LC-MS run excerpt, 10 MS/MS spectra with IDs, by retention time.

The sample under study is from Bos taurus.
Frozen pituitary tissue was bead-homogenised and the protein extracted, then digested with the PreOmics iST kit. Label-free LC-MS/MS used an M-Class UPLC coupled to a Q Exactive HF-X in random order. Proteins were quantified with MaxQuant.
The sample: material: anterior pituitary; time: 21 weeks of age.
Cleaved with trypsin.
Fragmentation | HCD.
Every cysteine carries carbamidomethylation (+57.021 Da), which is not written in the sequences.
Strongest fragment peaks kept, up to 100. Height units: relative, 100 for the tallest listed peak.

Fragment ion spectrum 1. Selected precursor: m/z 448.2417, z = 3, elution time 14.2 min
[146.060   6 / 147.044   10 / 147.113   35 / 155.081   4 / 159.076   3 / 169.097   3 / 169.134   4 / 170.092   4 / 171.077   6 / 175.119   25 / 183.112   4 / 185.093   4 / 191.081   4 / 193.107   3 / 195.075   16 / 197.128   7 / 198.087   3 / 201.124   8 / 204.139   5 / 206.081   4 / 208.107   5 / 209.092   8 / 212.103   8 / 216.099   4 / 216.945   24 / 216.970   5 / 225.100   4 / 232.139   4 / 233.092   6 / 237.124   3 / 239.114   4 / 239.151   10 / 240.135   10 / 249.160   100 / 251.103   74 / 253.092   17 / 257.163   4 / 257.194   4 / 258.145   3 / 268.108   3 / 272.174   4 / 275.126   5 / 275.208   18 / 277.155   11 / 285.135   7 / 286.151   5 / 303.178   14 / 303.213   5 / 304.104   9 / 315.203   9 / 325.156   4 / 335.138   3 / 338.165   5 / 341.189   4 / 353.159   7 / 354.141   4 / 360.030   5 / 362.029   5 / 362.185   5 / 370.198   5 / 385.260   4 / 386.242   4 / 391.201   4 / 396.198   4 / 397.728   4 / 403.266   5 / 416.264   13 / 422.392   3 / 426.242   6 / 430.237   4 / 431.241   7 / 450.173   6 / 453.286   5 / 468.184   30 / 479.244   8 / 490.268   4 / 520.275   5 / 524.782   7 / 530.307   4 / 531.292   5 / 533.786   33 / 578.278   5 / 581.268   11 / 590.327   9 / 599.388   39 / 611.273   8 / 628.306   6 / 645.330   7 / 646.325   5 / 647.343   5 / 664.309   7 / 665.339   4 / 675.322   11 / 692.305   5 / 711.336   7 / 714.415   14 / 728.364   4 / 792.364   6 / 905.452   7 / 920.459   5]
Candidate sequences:
1. YLGGTHDPVQKK, 0.99
Elemental formula: C60H95N17O18; Monoisotopic mass: 1341.7041 Da; Precursor mass error: -0.6 ppm; Backbone bonds with an ion: 9 of 11; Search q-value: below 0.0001; Protein: Carboxylic ester hydrolase (BREH1, F6RL89); Protein's organism: Bos taurus
Annotated peaks: [(147.113, "y1"), (198.087, "int. GGT-H2O"), (216.099, "int. GGT"), (249.160, "a2"), (275.208, "y2"), (277.155, "b2"), (353.159, "int. GGTH"), (354.141, "int. THD"), (386.242, "y3-NH3"), (391.201, "b4"), (403.266, "y3"), (426.242, "y7^2"), (453.286, "int. PVQK"), (524.782, "y10-H2O^2"), (533.786, "y10^2"), (590.327, "y11^2"), (599.388, "y5"), (714.415, "y6")]

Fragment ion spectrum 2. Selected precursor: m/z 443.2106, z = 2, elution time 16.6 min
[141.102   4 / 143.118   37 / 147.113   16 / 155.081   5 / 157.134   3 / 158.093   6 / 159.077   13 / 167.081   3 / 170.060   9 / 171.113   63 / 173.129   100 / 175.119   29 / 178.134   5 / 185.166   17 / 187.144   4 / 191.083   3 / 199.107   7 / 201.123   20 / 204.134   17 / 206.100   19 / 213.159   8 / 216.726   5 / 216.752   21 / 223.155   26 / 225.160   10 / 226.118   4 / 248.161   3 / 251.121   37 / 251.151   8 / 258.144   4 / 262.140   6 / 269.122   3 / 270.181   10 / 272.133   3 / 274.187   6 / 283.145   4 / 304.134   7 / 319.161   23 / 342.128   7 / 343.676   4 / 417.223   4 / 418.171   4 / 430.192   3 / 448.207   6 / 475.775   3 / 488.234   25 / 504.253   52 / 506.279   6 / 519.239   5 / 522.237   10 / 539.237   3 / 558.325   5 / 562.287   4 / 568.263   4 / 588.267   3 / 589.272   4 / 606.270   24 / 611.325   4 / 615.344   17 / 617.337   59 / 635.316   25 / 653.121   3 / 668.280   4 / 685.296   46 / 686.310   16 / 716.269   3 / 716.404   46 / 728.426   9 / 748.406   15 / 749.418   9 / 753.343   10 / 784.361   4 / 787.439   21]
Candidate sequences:
1. TVYSMER, 0.90
Elemental formula: C37H60N10O13S; Monoisotopic mass: 884.4062 Da; Precursor mass error: +0.5 ppm; Backbone bonds with an ion: 4 of 6; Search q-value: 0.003; Protein: LIM domain and actin binding 1 (LIMA1, A0A3Q1MSV9); Protein's organism: Bos taurus
Annotated peaks: [(158.093, "y1-NH3"), (173.129, "a2"), (175.119, "y1"), (201.123, "b2"), (418.171, "y3-NH3"), (522.237, "y4"), (668.280, "y5-NH3"), (685.296, "y5"), (784.361, "y6")]
Probable co-eluting peptide: VAVLSQNR (2+, m/z 443.76): b2 171.113, b3 270.181, y3 417.223, y4 504.253, y5 617.337, y6 716.404, y7 787.439

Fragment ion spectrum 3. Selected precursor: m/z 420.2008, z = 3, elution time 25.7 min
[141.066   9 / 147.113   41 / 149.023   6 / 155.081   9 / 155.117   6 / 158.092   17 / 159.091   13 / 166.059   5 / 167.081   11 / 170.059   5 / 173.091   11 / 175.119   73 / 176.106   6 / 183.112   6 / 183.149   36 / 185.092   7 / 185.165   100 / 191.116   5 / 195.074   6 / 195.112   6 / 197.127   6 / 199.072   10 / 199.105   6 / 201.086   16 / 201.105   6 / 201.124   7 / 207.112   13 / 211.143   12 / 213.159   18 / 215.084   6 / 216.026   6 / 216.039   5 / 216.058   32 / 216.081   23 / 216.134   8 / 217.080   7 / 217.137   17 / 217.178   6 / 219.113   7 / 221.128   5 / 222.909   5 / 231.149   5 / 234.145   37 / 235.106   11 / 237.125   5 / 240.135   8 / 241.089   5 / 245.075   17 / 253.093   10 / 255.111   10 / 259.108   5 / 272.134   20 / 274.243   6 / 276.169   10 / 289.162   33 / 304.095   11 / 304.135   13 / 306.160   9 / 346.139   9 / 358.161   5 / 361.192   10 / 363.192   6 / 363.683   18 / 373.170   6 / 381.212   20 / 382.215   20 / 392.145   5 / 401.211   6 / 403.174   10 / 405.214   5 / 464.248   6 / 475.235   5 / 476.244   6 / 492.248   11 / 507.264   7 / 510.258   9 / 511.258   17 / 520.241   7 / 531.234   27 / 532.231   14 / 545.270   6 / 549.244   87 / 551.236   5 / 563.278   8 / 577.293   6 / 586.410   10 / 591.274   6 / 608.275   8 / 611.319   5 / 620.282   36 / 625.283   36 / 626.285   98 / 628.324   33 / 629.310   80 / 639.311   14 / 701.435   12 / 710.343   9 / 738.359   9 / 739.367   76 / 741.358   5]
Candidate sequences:
1. FKESFAEMNR, 0.99
Elemental formula: C55H83N15O17S; Monoisotopic mass: 1257.5812 Da; Precursor mass error: -0.5 ppm; Backbone bonds with an ion: 7 of 9; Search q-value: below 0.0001; Protein: Cytochrome c oxidase subunit 4 isoform 1, mitochondrial (COX4I1, P00423); Protein's organism: Bos taurus
Annotated peaks: [(158.092, "y1-NH3"), (175.119, "y1"), (272.134, "y2-NH3"), (276.169, "b2"), (289.162, "y2"), (403.174, "y3-NH3"), (405.214, "b3"), (464.248, "a4"), (492.248, "b4"), (531.234, "y4-H2O"), (549.244, "y4"), (611.319, "a5"), (620.282, "y5"), (639.311, "b5"), (710.343, "b6")]

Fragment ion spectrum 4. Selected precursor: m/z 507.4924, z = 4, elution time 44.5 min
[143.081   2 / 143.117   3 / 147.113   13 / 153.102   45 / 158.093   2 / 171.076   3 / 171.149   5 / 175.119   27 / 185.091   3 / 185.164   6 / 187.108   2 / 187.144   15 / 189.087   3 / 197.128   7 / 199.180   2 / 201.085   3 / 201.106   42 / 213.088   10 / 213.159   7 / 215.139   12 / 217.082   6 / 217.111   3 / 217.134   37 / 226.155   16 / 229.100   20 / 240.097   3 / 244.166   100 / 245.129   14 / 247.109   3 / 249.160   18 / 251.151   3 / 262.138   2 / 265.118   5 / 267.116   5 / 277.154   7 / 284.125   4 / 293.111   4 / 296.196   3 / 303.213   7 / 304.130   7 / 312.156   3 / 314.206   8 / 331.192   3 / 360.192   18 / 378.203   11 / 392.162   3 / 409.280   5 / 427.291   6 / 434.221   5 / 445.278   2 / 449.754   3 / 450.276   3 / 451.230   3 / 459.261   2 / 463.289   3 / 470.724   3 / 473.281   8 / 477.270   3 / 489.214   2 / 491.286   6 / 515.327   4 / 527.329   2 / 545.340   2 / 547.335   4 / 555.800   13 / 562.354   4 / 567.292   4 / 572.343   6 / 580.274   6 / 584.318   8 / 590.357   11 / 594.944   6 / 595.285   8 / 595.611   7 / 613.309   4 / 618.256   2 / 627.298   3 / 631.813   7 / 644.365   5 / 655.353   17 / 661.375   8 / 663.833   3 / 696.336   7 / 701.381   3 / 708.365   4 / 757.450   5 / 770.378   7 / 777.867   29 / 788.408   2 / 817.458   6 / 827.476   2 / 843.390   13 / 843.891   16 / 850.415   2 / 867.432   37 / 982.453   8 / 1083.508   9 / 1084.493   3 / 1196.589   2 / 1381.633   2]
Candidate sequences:
1. FPPMYEENSRDNPFKR, 0.99
Elemental formula: C90H131N25O27S; Monoisotopic mass: 2025.9367 Da; Precursor mass error: +1.9 ppm; Backbone bonds with an ion: 12 of 15; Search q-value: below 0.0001; Protein: Secretogranin-2 (SCG2, P20616); Protein's organism: Bos taurus
Annotated peaks: [(158.093, "y1-NH3"), (175.119, "y1"), (217.134, "a2"), (245.129, "b2"), (303.213, "y2"), (331.192, "y5^2"), (450.276, "y3"), (470.724, "y15^4"), (547.335, "y4"), (567.292, "y9^2"), (594.944, "y14^3"), (627.298, "y15^3"), (631.813, "y10^2"), (661.375, "y5"), (696.336, "y11^2"), (777.867, "y12^2"), (843.390, "y13^2"), (843.891, "y13^2+i")]
Probable co-eluting peptide: LYTLVLTDPDAPSRKDPK (4+, m/z 508.03): y1 147.113, y2 244.166, b2 277.154, b3 378.203, b4 491.286, b5 590.357, y7 827.476

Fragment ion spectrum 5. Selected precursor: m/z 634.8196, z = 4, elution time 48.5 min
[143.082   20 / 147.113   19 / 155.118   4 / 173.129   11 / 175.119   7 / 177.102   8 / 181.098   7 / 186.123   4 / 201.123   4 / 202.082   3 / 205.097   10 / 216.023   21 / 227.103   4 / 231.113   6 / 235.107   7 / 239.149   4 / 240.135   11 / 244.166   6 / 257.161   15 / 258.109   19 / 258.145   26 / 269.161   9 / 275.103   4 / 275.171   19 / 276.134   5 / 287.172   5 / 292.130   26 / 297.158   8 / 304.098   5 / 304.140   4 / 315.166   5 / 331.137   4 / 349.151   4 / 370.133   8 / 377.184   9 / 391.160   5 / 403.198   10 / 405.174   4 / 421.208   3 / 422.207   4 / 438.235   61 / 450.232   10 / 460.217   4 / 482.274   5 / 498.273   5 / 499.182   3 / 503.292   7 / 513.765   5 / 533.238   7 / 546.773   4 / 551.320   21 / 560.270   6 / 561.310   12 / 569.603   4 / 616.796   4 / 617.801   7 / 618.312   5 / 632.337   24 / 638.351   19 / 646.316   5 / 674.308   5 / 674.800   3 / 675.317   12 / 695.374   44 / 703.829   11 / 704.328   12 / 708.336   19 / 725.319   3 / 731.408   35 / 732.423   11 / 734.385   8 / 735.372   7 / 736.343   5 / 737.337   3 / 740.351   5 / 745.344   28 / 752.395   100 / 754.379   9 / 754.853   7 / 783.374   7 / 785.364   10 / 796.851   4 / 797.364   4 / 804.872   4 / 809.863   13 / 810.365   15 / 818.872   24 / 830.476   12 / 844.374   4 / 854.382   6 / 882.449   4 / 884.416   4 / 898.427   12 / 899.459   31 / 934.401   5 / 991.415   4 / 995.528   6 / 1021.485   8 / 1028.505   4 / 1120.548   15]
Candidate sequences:
1. AASGKDTMGDLPRDPGHVVEQLSR, 0.90
Elemental formula: C105H174N34O37S; Monoisotopic mass: 2535.2500 Da; Precursor mass error: -0.3 ppm; Backbone bonds with an ion: 9 of 23; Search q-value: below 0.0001; Protein: Neuronal pentraxin 2 (NPTX2, A0AAA9SAB8); Protein's organism: Bos taurus
Annotated peaks: [(143.082, "b2"), (175.119, "y1"), (503.292, "y4"), (561.310, "y10^2"), (569.603, "b17^3"), (632.337, "y5"), (708.336, "b14^2"), (731.408, "y6"), (785.364, "b16^2"), (830.476, "y7"), (934.401, "b10")]

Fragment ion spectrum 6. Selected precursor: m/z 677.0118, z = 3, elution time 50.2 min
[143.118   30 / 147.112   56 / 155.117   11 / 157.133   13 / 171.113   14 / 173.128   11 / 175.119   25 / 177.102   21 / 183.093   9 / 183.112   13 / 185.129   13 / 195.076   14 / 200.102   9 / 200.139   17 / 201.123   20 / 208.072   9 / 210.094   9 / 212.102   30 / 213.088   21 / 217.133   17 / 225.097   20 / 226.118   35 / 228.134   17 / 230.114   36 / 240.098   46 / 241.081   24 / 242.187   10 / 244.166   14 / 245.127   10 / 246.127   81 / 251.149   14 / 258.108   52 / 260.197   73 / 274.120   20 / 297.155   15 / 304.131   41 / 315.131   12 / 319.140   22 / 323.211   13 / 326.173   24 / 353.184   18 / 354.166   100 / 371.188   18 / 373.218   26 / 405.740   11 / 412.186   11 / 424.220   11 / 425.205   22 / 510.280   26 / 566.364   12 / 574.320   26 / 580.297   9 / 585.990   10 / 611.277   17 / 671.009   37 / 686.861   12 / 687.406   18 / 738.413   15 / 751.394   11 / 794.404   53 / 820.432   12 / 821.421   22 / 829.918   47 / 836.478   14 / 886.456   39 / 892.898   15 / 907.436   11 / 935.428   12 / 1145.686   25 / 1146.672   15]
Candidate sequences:
1. QELASQAERAEELGQELK, 0.90
Elemental formula: C84H141N25O33; Monoisotopic mass: 2028.0124 Da; Precursor mass error: +0.6 ppm; Backbone bonds with an ion: 8 of 17; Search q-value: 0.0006; Protein: Nuclear mitotic apparatus protein 1 (NUMA1, A0ABI0P0E9); Protein's organism: Bos taurus
Annotated peaks: [(143.118, "int. LG-CO"), (147.112, "y1"), (157.133, "int. LA-CO"), (171.113, "int. LG"), (185.129, "int. LA"), (200.102, "int. QA"), (230.114, "a2"), (240.098, "b2-H2O"), (241.081, "b2-NH3"), (242.187, "y2-H2O"), (258.108, "b2"), (260.197, "y2"), (315.131, "int. GQE"), (353.184, "b3-H2O"), (354.166, "b3-NH3"), (371.188, "b3"), (424.220, "b4-H2O"), (425.205, "b4-NH3"), (574.320, "y5"), (671.009, "p-H2O^3"), (686.861, "y12^2"), (687.406, "y6"), (794.404, "y14^2"), (821.421, "y15-NH3^2"), (829.918, "y15^2"), (886.456, "y16^2")]
Probable co-eluting peptide: CLPQADQAPLVVQVHPTR (3+, m/z 677.03): y1 175.119, b2 274.120, y3 373.218, y4 510.280, y7 836.478, y10 1145.686

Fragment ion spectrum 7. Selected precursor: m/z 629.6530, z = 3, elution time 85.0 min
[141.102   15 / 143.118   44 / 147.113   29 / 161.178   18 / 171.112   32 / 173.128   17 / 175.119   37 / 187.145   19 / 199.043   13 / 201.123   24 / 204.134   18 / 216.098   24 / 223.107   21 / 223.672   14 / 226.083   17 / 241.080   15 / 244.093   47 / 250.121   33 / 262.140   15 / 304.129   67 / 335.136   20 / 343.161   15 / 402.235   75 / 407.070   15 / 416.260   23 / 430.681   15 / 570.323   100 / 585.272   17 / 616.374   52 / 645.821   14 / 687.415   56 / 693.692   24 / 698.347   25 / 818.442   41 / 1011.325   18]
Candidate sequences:
1. NEVQNLNQEMASLLQR, 0.99
Elemental formula: C77H131N25O28S; Monoisotopic mass: 1885.9316 Da; Precursor mass error: +2.9 ppm; Backbone bonds with an ion: 9 of 15; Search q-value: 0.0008; Protein: Golgin subfamily A member 5 (GOLGA5, A5D7A5); Protein's organism: Bos taurus
Annotated peaks: [(175.119, "y1"), (216.098, "a2"), (226.083, "b2-H2O"), (244.093, "b2"), (343.161, "b3"), (416.260, "y3"), (585.272, "b5"), (616.374, "y5"), (687.415, "y6"), (698.347, "b6"), (818.442, "y7")]

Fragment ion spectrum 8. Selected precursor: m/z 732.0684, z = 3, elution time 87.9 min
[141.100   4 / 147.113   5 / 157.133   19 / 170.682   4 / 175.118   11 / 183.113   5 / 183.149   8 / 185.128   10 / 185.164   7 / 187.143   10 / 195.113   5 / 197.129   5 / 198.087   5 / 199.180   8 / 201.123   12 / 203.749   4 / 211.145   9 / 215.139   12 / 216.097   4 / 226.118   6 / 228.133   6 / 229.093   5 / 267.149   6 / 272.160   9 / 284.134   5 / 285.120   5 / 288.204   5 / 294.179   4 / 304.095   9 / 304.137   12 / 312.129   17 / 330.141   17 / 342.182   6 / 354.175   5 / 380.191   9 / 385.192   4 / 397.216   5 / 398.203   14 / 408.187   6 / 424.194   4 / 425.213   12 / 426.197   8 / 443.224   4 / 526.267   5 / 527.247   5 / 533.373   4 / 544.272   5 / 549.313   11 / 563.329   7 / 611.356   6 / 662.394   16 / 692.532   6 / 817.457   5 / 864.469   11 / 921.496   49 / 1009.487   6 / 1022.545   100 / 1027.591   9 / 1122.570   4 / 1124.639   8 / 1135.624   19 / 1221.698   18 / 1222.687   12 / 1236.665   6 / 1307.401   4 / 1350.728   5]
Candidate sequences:
1. ALSMTLVQEPPPLSTVVHFK, 0.90
Elemental formula: C101H164N24O28S; Monoisotopic mass: 2193.1868 Da; Precursor mass error: -1.5 ppm; Backbone bonds with an ion: 9 of 19; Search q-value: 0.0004; Protein: Tensin 3 (TNS3, A0A3Q1MGZ2); Protein's organism: Bos taurus
Annotated peaks: [(147.113, "y1"), (157.133, "a2"), (185.128, "b2"), (272.160, "b3"), (294.179, "y2"), (385.192, "b4-H2O"), (611.356, "y11^2"), (817.457, "y7"), (1027.591, "y9"), (1124.639, "y10"), (1221.698, "y11"), (1350.728, "y12")]
Probable co-eluting peptide: GGNTLTGMALNFIR (2+, m/z 732.89): y1 175.118, b3 229.093, y2 288.204, b4 330.141, b5 443.224, b6 544.272, y4 549.313, y5 662.394, y7 864.469, y8 921.496, y9 1022.545, y10 1135.624

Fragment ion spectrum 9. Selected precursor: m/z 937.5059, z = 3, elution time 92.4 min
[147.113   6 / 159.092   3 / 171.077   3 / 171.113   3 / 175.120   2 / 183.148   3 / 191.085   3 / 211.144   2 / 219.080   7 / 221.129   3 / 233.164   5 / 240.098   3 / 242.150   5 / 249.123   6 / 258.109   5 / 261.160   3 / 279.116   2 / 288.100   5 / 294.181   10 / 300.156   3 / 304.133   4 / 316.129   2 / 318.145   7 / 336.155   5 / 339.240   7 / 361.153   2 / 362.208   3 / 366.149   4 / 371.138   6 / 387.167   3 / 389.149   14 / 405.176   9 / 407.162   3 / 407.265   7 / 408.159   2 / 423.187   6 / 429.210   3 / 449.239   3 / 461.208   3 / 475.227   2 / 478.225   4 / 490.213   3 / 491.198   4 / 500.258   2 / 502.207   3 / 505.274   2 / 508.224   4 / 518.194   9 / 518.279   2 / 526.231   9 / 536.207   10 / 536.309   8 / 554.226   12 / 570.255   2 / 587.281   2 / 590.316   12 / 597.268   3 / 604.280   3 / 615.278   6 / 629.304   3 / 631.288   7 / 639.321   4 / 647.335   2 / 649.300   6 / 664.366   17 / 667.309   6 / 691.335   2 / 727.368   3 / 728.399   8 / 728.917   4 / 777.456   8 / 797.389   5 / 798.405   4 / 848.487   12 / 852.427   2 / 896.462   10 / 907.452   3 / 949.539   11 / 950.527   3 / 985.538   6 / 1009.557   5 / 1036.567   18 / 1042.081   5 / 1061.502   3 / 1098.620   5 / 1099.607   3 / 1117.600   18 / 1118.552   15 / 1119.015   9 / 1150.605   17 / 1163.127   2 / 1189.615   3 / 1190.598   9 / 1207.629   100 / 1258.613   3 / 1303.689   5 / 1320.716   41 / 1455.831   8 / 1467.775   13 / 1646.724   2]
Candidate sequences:
1. IGEWELIQESAVPLKPLSGPGYTGIR, 0.90
Elemental formula: C129H204N32O38; Monoisotopic mass: 2809.5014 Da; Precursor mass error: -2.0 ppm; Backbone bonds with an ion: 8 of 25; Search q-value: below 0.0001; Protein: Ubiquitin carboxyl-terminal hydrolase (USP5, F1N3P2); Protein's organism: Bos taurus
Annotated peaks: [(159.092, "W immonium"), (171.113, "b2"), (175.120, "y1"), (300.156, "b3"), (587.281, "a5"), (597.268, "b5-H2O"), (615.278, "b5"), (985.538, "y19^2"), (1042.081, "y20^2"), (1098.620, "y21^2"), (1117.600, "y11"), (1320.716, "y24^2"), (1455.831, "y14")]

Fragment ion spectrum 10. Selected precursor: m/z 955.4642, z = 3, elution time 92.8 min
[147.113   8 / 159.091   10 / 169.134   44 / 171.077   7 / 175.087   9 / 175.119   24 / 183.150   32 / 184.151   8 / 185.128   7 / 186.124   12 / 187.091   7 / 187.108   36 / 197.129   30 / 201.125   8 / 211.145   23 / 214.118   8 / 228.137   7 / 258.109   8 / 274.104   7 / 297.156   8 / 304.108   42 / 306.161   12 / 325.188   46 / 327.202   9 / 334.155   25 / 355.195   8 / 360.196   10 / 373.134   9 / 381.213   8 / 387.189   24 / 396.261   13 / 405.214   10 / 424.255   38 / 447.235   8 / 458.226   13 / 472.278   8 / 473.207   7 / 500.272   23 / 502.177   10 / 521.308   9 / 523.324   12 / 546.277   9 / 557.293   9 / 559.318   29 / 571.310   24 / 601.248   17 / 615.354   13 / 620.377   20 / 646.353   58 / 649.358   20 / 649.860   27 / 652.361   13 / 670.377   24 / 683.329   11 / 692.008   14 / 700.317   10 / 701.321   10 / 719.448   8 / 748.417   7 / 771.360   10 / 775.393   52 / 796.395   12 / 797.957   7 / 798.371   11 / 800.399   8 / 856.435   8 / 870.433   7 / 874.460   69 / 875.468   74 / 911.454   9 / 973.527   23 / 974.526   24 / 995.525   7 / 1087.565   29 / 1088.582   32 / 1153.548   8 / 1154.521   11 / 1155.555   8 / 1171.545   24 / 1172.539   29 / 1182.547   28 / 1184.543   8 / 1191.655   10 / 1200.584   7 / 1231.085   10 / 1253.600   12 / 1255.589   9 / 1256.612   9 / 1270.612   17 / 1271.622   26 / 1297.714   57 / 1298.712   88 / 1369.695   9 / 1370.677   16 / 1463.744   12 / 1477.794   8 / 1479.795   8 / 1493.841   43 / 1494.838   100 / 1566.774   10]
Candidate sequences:
1. KFEPTGPLVNSEFYTGWLDHWGQR, 0.90
Elemental formula: C134H186N34O37; Monoisotopic mass: 2863.3718 Da; Precursor mass error: -0.4 ppm; Backbone bonds with an ion: 8 of 23; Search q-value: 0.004; Protein: Beta-galactosidase (GLB1, Q58D55); Protein's organism: Bos taurus
Annotated peaks: [(159.091, "W immonium"), (175.119, "y1"), (360.196, "y3"), (405.214, "b3"), (546.277, "y4"), (683.329, "y5"), (701.321, "y11-NH3^2"), (796.395, "b14-H2O^2"), (798.371, "y6"), (911.454, "y7"), (1255.589, "y10")]